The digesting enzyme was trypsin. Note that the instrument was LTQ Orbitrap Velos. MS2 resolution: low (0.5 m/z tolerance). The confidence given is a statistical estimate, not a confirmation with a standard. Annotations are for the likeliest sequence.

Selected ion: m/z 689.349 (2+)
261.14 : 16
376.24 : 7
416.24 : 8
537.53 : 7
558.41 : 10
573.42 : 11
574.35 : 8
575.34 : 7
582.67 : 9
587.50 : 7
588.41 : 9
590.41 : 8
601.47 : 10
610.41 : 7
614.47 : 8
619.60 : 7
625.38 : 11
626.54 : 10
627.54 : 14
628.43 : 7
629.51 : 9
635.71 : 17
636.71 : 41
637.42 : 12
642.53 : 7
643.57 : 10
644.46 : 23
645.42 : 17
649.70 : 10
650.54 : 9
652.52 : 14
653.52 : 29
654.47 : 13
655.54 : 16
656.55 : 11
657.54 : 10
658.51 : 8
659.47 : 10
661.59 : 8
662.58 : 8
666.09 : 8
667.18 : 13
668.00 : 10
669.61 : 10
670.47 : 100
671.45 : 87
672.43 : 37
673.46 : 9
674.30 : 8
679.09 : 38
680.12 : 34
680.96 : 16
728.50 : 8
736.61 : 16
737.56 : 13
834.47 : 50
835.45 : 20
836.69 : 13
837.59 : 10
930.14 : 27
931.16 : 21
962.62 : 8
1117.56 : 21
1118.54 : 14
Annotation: 261.14 is y2; 376.24 is y3; 416.24 is b4; 590.41 is y5; 610.41 is y10++; 834.47 is y7; 835.45 is y7 isotope; 962.62 is y8; 1117.56 is b10; 1118.54 is b10 isotope
Rank 1: ASEQKPFTIDNK
Probability correct: 0.99
Alternatives: n/a
Modifications: none
Intensity explained: 15%
Bond coverage: 6 of 11
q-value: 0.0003
Order not fixed by the main ion series: A1-S2, E3-Q4, P6-F7, T8-I9, N11-K12